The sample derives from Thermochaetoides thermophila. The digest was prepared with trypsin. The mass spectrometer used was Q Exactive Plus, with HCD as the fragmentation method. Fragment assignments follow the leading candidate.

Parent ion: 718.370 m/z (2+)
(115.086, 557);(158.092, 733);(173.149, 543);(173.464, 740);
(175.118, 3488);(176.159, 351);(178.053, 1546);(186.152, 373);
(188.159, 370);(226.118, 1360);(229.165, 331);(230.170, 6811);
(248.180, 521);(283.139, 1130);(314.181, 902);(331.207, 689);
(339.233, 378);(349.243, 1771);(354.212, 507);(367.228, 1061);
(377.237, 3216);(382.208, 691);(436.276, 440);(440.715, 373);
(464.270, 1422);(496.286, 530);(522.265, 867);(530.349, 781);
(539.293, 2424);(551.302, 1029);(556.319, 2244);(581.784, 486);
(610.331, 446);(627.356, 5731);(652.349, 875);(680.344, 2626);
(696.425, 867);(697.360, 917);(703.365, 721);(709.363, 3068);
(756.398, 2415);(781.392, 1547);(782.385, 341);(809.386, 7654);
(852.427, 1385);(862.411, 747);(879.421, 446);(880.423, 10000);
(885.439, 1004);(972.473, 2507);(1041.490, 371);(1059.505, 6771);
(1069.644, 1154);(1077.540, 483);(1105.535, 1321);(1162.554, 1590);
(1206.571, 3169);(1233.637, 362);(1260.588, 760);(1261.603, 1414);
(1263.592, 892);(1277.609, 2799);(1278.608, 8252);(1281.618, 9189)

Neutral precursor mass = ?
Subtract 1.00728 from the m/z and multiply the result by 2: 1434.725 Da.

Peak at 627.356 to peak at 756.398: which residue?
The observed gap, 129.042, agrees with the residue mass of glutamate (E), 129.043.

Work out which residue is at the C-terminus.
Arginine (R).

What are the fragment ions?
175.118 -> y1 +R, 331.207 -> y3 +GV, 556.319 -> y5 +PQ, 627.356 -> y6 +A, 314.181 -> y6++, 756.398 -> y7 +E, 885.439 -> y8 +E, 972.473 -> y9 +S, 1059.505 -> y10 +S, 377.237 -> b1 +[+229.1629]-F, 464.270 -> b2 +S, 551.302 -> b3 +S, 680.344 -> b4 +E, 809.386 -> b5 +E, 880.423 -> b6 +A, 1105.535 -> b8 +PQ, 1162.554 -> b9 +G, 158.092 -> y1-NH3, 539.293 -> y5-NH3, 610.331 -> y6-NH3, 1041.490 -> y10-H2O, 862.411 -> b6-H2O, 349.243 -> a1, 436.276 -> a2, 652.349 -> a4, 781.392 -> a5, 852.427 -> a6, 1077.540 -> a8, 709.363 -> prec-H2O++, 226.118 -> internal-PQ, 283.139 -> internal-PQG, 382.208 -> internal-PQGV, 230.170 -> tag ion

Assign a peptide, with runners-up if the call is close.
[+229.1629]-FSSEEAPQGVR 99%

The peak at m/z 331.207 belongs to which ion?
m/z 331.207 is assigned as y3, that is, the last 3 residues (GVR), charge 1+.

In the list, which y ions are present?
y1, y3, y5, y6, y7, y8, y9 and y10.